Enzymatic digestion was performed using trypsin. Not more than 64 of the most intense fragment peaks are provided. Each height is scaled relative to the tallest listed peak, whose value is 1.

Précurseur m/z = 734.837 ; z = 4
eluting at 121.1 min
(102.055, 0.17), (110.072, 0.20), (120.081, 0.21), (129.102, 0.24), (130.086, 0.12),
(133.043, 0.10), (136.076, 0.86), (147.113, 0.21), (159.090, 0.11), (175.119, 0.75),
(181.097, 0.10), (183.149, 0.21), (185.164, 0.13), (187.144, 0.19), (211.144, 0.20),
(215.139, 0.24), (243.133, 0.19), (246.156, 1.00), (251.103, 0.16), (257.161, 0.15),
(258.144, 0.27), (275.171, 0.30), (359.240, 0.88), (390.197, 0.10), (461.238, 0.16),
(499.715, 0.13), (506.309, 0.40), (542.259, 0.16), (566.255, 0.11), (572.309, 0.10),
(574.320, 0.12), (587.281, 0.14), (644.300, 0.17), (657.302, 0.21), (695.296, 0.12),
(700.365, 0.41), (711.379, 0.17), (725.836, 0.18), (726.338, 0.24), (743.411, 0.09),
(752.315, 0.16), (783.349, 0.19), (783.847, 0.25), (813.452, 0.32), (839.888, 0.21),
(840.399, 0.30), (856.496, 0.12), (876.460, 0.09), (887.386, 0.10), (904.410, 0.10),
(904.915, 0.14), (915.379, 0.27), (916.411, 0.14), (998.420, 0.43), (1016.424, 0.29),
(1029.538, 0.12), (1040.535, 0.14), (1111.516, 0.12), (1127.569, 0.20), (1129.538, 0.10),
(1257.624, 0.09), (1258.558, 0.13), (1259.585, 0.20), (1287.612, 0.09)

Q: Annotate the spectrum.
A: 147.113 y1 +K | 275.171 y2 +Q | 390.197 y3 +D | 461.238 y4 +A | 574.320 y5 +L | 711.379 y6 +H | 1040.535 y9 +SLE | 1127.569 y10 +S | 1287.612 y11 +C(cam) | 644.300 y11(2+) | 725.836 y12(2+) +Y | 783.349 y13(2+) +D | 839.888 y14(2+) +L | 904.410 y15(2+) +E | 566.255 b5 | 695.296 b6 +E | 752.315 b7 +G | 915.379 b8 +Y | 1016.424 b9 +T | 1258.558 b11 +LE | 129.102 y1-H2O | 130.086 y1-NH3 | 257.161 y2-H2O | 258.144 y2-NH3 | 998.420 b9-H2O | 499.715 b9-H2O(2+) | 1111.516 b10-H2O | 887.386 a8 | 102.055 imm E | 110.072 imm H | 133.043 imm C(cam) | 136.076 imm Y | 726.338 y12(2+)+i | 783.847 y13(2+)+i | 904.915 y15(2+)+i

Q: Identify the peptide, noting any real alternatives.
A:
#1 AELHDEGYTLELDYC(cam)SSLEHLADQK (prob. 99%)

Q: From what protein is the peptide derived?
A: Raftlin (Rftn1, Q6A0D4), residues 115 to 139.

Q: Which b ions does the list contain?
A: b5, b6, b7, b8, b9 and b11.

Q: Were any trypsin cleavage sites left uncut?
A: It has none.